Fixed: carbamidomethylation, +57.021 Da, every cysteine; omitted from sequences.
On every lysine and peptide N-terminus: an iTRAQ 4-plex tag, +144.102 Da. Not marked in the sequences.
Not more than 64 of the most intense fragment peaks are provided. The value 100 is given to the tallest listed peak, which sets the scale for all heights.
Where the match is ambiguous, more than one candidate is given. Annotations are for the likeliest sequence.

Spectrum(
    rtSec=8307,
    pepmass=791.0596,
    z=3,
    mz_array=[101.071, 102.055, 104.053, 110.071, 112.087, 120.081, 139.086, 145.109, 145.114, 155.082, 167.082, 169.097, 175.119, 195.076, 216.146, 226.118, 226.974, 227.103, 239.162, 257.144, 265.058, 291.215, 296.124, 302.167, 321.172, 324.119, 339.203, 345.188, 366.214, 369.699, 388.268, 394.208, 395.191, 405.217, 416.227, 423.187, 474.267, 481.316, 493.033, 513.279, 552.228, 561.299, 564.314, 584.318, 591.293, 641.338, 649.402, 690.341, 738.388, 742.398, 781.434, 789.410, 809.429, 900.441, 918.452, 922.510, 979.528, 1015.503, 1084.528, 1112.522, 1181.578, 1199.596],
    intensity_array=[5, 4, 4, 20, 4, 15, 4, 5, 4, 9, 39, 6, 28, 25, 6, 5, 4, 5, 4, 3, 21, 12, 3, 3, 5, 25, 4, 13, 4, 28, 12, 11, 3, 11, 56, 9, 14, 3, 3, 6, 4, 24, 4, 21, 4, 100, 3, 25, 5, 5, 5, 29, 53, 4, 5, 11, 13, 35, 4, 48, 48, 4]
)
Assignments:
- 175.119: y1 +R
- 474.267: y4 +GLE
- 561.299: y5 +S
- 690.341: y6 +E
- 789.410: y7 +V
- 918.452: y8 +E
- 1015.503: y9 +P
- 216.146: b1 +A
- 345.188: b2 +E
- 416.227: b3 +A
- 513.279: b4 +P
- 584.318: b5 +A
- 641.338: b6 +G
- 738.388: b7 +P
- 809.429: b8 +A
- 922.510: b9 +L
- 979.528: b10 +G
- 900.441: y8-H2O
- 1084.528: y10-H3PO4
- 1181.578: y11-H3PO4
- 591.293: y11-H3PO4^2+
- 781.434: a8
- 155.082: internal GP
- 169.097: internal AP
- 226.118: internal PAG
- 227.103: internal PE
- 265.058: internal PS[Phospho]
- 339.203: internal GPAL
- 394.208: internal PAGPA
- 102.055: imm(E)
- 112.087: imm(R-NH3)
- 145.109: intact tag
First choice: AEAPAGPALGLPS[Phospho]PEVESGLER
Estimated confidence: confident, 99%
PTMs: phosphorylation on S13
Formula: C97[13C]3H164N26[15N]O37P
Monoisotopic mass: 2370.1590 Da
Mass error: -0.9 ppm
Cleavages seen: 17 of 21
Protein match: Nuclear cap-binding protein subunit 3 (Ncbp3, Q8BZR9)
Position in protein: 13-34
Taxon: Mus musculus

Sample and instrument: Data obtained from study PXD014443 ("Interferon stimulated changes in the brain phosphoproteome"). The sample analysed here came from Mus musculus. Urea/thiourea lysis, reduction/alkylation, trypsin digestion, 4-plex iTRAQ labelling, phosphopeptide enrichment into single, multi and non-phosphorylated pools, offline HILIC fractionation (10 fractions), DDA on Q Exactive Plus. Recorded for this sample: material: primary astrocytes; extract: singly phosphorylated peptides; fraction: 2. Protease used: trypsin.